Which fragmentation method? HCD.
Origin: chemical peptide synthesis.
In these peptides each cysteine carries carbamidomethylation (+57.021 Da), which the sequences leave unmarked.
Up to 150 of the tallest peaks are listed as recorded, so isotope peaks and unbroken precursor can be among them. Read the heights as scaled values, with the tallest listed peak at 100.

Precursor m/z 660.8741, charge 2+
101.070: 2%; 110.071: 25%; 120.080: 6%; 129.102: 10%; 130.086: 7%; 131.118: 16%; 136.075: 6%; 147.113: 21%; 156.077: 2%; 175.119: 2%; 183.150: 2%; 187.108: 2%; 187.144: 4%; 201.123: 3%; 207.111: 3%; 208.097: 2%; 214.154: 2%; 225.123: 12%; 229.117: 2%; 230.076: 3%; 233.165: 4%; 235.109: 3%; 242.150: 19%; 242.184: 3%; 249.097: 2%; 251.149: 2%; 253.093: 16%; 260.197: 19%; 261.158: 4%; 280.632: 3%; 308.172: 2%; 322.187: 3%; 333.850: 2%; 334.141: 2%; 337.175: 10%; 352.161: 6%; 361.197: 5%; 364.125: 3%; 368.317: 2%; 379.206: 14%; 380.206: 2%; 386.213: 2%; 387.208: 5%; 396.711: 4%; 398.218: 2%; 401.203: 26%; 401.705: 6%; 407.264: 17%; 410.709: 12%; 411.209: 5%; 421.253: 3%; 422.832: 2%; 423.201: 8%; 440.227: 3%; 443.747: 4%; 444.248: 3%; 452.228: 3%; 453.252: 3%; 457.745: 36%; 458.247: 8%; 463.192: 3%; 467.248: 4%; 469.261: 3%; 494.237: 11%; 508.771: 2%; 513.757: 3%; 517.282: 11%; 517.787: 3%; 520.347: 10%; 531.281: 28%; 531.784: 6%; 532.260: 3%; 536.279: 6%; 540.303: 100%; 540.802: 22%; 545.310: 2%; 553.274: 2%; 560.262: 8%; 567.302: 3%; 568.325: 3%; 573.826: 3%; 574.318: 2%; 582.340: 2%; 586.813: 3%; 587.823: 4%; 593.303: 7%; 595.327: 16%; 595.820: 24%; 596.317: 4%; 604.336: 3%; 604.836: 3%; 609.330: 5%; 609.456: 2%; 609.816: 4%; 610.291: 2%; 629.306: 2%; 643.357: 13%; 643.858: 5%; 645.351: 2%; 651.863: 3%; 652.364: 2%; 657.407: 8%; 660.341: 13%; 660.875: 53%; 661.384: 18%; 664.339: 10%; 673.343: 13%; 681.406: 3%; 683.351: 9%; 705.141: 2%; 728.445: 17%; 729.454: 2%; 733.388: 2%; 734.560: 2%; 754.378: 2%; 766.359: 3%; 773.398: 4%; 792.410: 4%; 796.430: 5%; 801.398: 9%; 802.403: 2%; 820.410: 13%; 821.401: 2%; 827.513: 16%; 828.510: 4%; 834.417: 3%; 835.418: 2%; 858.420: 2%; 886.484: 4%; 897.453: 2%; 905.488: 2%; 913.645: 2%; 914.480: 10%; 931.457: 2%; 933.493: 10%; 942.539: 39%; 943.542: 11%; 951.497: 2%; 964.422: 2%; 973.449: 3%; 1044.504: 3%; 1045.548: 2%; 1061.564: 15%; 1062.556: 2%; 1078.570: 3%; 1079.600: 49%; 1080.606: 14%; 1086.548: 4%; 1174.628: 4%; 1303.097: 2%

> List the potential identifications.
{"LQHDVAHLFIK": "firm"}

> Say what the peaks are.
Q immonium = 101.070; H immonium = 110.071; F immonium = 120.080; y1-H2O = 129.102; y1-NH3 = 130.086; y1 = 147.113; a2 = 214.154; b2-NH3 = 225.123; int. LF-CO = 233.165; b2 = 242.150; y2-H2O = 242.184; int. HL = 251.149; int. HD = 253.093; y2 = 260.197; int. LF = 261.158; int. VAH = 308.172; int. AHL = 322.187; int. HDV = 352.161; b3-H2O = 361.197; b3 = 379.206; b3 13C = 380.206; int. HLF = 398.218; b7++ = 401.203; b7++ 13C = 401.705; y3 = 407.264; int. VAHL = 421.253; int. HDVA = 423.201; b8++ = 457.745; b8++ 13C = 458.247; b4 = 494.237; y4 = 520.347; b9++ = 531.281; b9++ 13C = 531.784; y9++ = 540.303; y9++ 13C = 540.802; b10++ = 587.823; b5 = 593.303; y10-H2O++ = 595.327; y10-NH3++ = 595.820; y10-NH3++ 13C = 596.317; y10++ = 604.336; y10++ 13C = 604.836; p-H2O++ = 651.863; p-H2O++ 13C = 652.364; y5 = 657.407; p++ = 660.875; b6 = 664.339; y6 = 728.445; y6 13C = 729.454; b7 = 801.398; b7 13C = 802.403; y7 = 827.513; y7 13C = 828.510; a8 = 886.484; b8-NH3 = 897.453; b8 = 914.480; y8 = 942.539; y8 13C = 943.542; y9 = 1079.600; y9 13C = 1080.606; b10 = 1174.628